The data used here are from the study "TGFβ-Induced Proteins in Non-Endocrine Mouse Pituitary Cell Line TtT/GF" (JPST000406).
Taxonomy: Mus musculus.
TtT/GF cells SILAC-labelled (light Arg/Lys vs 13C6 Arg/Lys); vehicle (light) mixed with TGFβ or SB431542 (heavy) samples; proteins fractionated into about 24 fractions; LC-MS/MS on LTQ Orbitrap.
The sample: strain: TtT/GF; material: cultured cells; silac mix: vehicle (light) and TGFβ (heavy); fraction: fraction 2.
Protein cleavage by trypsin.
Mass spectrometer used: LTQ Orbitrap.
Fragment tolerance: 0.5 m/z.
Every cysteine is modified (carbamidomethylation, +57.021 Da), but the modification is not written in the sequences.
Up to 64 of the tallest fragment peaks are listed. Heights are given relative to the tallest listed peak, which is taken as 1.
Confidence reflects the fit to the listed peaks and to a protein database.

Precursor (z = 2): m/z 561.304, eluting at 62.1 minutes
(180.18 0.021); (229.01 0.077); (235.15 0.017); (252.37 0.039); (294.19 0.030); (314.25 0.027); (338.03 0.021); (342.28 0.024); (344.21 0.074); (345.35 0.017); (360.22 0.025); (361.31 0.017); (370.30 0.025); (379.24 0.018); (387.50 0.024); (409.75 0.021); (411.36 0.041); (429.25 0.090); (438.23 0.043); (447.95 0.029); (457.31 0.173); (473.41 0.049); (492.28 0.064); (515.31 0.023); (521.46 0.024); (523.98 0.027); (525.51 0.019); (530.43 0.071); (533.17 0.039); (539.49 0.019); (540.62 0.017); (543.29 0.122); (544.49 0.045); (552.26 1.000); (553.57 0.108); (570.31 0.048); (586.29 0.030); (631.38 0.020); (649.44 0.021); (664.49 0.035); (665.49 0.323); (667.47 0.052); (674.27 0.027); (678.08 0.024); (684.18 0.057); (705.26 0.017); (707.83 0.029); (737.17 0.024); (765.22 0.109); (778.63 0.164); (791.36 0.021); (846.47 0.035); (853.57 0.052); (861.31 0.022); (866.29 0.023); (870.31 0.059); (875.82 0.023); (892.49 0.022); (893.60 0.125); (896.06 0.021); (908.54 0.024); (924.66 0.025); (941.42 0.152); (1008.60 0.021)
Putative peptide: LDDLINWAR(+6.02)
Chance of being right: 0.99
Not ruled out: none in contention
Modified residues: a heavy SILAC label on R9 | Chemical formula: C44[13C]6H78N14O15 | Species: Mus musculus | Measured neutral mass: 1120.593 Da
What each peak is:
(180.18 0.021) [?]; (229.01 0.077) [b2]; (235.15 0.017) [?]; (252.37 0.039) [y2]; (294.19 0.030) [?]; (314.25 0.027) [?]; (338.03 0.021) [?]; (342.28 0.024) [?]; (344.21 0.074) [b3]; (345.35 0.017) [?]; (360.22 0.025) [?]; (361.31 0.017) [?]; (370.30 0.025) [?]; (379.24 0.018) [?]; (387.50 0.024) [?]; (409.75 0.021) [?]; (411.36 0.041) [?]; (429.25 0.090) [a4]; (438.23 0.043) [y3]; (447.95 0.029) [?]; (457.31 0.173) [b4]; (473.41 0.049) [?]; (492.28 0.064) [?]; (515.31 0.023) [?]; (521.46 0.024) [?]; (523.98 0.027) [?]; (525.51 0.019) [?]; (530.43 0.071) [?]; (533.17 0.039) [?]; (539.49 0.019) [?]; (540.62 0.017) [?]; (543.29 0.122) [?]; (544.49 0.045) [?]; (552.26 1.000) [?]; (553.57 0.108) [?]; (570.31 0.048) [b5]; (586.29 0.030) [?]; (631.38 0.020) [?]; (649.44 0.021) [?]; (664.49 0.035) [?]; (665.49 0.323) [y5]; (667.47 0.052) [b6-NH3]; (674.27 0.027) [?]; (678.08 0.024) [?]; (684.18 0.057) [?]; (705.26 0.017) [?]; (707.83 0.029) [?]; (737.17 0.024) [?]; (765.22 0.109) [?]; (778.63 0.164) [y6]; (791.36 0.021) [?]; (846.47 0.035) [?]; (853.57 0.052) [?]; (861.31 0.022) [?]; (866.29 0.023) [?]; (870.31 0.059) [b7]; (875.82 0.023) [?]; (892.49 0.022) [?]; (893.60 0.125) [y7]; (896.06 0.021) [?]; (908.54 0.024) [?]; (924.66 0.025) [?]; (941.42 0.152) [b8]; (1008.60 0.021) [y8]